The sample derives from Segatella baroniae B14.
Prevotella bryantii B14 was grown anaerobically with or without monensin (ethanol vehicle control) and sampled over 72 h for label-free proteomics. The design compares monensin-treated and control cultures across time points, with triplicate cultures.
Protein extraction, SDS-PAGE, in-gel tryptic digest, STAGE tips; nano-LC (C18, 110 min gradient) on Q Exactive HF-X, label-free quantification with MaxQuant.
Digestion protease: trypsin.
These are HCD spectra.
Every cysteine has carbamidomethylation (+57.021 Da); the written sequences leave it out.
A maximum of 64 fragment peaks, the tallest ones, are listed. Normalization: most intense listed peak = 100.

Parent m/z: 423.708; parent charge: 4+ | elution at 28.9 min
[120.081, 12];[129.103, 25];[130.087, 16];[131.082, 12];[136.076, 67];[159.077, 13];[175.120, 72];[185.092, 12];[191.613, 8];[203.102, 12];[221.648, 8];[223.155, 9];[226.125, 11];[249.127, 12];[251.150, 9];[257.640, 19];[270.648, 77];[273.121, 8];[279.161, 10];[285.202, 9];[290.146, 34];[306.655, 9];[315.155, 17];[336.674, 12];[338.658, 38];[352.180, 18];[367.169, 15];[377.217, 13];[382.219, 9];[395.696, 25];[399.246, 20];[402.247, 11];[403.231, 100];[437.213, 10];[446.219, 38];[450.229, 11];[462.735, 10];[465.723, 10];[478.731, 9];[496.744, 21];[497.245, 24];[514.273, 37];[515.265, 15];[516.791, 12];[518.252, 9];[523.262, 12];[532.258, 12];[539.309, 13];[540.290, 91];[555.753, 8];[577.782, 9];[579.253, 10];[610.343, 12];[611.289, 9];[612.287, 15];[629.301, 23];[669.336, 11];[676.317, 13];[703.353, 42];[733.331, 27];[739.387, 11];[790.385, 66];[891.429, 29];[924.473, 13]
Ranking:
1. RKNDDATTSYHIDR (firm, 99%)
Modified residues: none | Calculated mass: 1690.8023 Da | Protein match: Putative membrane protein (PBR_0437, D8DUF7) | Location: 97-110 | Order taken from the database: R1-K2
Peaks accounted for:
[120.081, 12] ?;[129.103, 25] ?;[130.087, 16] ?;[131.082, 12] ?;[136.076, 67] imm(Y);[159.077, 13] ?;[175.120, 72] y1;[185.092, 12] int. TT-H2O;[191.613, 8] b3-NH3^2;[203.102, 12] int. TT;[221.648, 8] ?;[223.155, 9] int. HI-CO;[226.125, 11] ?;[249.127, 12] b4-NH3^2;[251.150, 9] int. HI;[257.640, 19] b4^2;[270.648, 77] y4^2;[273.121, 8] y2-NH3;[279.161, 10] ?;[285.202, 9] b2;[290.146, 34] y2;[306.655, 9] ?;[315.155, 17] b5^2;[336.674, 12] ?;[338.658, 38] ?;[352.180, 18] y5^2;[367.169, 15] ?;[377.217, 13] ?;[382.219, 9] b3-NH3;[395.696, 25] y6^2;[399.246, 20] b3;[402.247, 11] ?;[403.231, 100] y3;[437.213, 10] y7-H2O^2;[446.219, 38] y7^2;[450.229, 11] ?;[462.735, 10] ?;[465.723, 10] ?;[478.731, 9] ?;[496.744, 21] y8^2;[497.245, 24] b4-NH3;[514.273, 37] b4;[515.265, 15] ?;[516.791, 12] ?;[518.252, 9] ?;[523.262, 12] y4-NH3;[532.258, 12] y9^2;[539.309, 13] ?;[540.290, 91] y4;[555.753, 8] ?;[577.782, 9] ?;[579.253, 10] ?;[610.343, 12] ?;[611.289, 9] b5-H2O;[612.287, 15] ?;[629.301, 23] b5;[669.336, 11] ?;[676.317, 13] ?;[703.353, 42] y5;[733.331, 27] ?;[739.387, 11] ?;[790.385, 66] y6;[891.429, 29] y7;[924.473, 13] ?